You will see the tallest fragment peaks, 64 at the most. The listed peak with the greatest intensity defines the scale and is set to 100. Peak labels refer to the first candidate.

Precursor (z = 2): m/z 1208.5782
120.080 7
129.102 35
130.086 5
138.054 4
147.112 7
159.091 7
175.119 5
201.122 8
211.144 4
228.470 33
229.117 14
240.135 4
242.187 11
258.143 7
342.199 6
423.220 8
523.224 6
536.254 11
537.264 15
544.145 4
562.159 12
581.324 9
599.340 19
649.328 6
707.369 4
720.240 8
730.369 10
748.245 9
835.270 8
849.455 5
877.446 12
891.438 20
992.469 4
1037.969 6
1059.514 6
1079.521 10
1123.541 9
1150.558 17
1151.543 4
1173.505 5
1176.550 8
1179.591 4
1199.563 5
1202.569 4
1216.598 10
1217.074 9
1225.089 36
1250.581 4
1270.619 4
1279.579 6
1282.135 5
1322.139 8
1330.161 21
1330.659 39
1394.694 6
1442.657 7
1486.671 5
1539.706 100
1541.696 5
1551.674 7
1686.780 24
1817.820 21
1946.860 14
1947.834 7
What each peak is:
y1 +R 175.119
y5 523.224
y9 891.438
y10 +T 992.469
y11 +S 1079.521
y12 +A 1150.558
y13 +E 1279.579
y14 +Y 1442.657
y15 +P 1539.706
y16 +F 1686.780
y17 +M 1817.820
y18 +E 1946.860
y19++ +K 1037.969
b2 +DI 229.117
b3 +L 342.199
b5 +KE 599.340
b6 +M 730.369
b7 +F 877.446
b5-H2O 581.324
a2 201.122
a7 849.455
precursor-H2O++ 1199.563
internal KE-H2O 240.135
internal LK 242.187
internal KE 258.143
internal KEMF 536.254
imm(F) 120.080
Leading candidate: DILKEMFPYEASTPTGISASCR (confidence 0.99)
Elemental formula: C105H166N26O35S2
Calculated mass: 2415.1450 Da
Explained intensity: 50%
Cleavages seen: 14 of 21
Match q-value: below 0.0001
From protein: Lamina-associated polypeptide 2, isoforms beta/gamma (TMPO, P42167)
Protein positions: 343-364
Species: Homo sapiens
Precursor neutral mass: 2415.142 Da
Stretches of unproven order: D1-I2, P14-I17, S18-C21

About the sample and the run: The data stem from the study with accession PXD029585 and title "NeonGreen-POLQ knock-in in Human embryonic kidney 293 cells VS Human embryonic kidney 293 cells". Taxonomy: Homo sapiens. Sample conditions: strain: HEK-293T; material: nuclear extract; extract: mNeonGreen-Trap immunoprecipitation. The protease here was trypsin. Instrument and fragmentation method: Orbitrap Exploris 480, HCD.